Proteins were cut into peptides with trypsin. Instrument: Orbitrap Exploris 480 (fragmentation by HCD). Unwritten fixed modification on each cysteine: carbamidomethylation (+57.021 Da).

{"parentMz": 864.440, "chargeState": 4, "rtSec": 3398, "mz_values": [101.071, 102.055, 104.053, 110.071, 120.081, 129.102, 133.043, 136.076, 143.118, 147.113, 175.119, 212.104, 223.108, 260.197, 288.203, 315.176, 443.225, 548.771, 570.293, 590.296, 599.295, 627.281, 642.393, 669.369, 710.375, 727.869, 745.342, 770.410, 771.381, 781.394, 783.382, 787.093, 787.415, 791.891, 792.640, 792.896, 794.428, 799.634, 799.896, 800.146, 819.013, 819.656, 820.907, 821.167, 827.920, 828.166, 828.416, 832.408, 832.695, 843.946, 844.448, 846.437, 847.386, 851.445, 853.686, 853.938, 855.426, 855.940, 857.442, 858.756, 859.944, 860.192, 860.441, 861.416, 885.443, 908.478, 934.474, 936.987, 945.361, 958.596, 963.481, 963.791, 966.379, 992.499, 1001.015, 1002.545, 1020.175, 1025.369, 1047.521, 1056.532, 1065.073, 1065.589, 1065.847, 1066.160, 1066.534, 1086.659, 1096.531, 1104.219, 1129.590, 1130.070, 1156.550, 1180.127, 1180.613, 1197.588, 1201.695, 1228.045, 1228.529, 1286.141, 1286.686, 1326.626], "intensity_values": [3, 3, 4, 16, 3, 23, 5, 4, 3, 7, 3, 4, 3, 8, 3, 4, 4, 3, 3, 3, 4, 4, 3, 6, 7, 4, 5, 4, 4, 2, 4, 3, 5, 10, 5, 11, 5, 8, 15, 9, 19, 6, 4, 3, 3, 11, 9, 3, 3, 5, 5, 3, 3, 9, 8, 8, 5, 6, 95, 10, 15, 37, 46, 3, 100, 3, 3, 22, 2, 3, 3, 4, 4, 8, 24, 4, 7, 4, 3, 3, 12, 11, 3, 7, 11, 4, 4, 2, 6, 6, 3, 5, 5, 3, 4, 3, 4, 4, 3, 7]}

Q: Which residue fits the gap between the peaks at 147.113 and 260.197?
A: For a gap of 113.084, the match is leucine or isoleucine (L/I), with residue mass 113.084.

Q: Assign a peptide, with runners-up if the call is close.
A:
#1 TGRGPTVTDPNTEKQGEVFYVPRDENLGHLK: very high, 99%

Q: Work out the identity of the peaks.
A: 885.443: b9, 857.442: y22³⁺, 860.441: precursor-NH3⁴⁺ isotope, 860.192: precursor-NH3⁴⁺, 1001.015: y17²⁺, 129.102: y1-H2O, 936.987: y16²⁺, 110.071: Imm-H, 859.944: precursor-H2O⁴⁺, 1065.073: y18²⁺, 791.891: b15²⁺, 992.499: y17-NH3²⁺, 260.197: y2, 710.375: y18³⁺, 1020.175: b28³⁺, 1326.626: b13, 147.113: y1, 1130.070: b21-H2O²⁺, 1129.590: y19²⁺, 669.369: b7, 844.448: y14²⁺ isotope, 794.428: y13²⁺, 1180.127: y20²⁺, 843.946: y14²⁺, 136.076: Imm-Y, 727.869: b14²⁺, 599.295: b12²⁺, 783.382: b15-NH3²⁺, 212.104: internal PN, 770.410: b8, 1096.531: b11, 443.225: b9²⁺, 315.176: b3, 963.481: b26³⁺, 1065.847: b29³⁺, 120.081: Imm-F, 1197.588: b12, 934.474: b18²⁺, 590.296: b17³⁺, 570.293: b6, 908.478: y15²⁺, 1047.521: y28³⁺, 101.071: Imm-Q, 1056.532: y18-NH3²⁺, 102.055: Imm-E, 548.771: b11²⁺

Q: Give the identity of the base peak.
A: m/z 885.443: b9, the first 9 residues (TGRGPTVTD), charge 1+.

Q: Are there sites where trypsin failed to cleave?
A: Total missed: 3 (after R3, K14 and R23).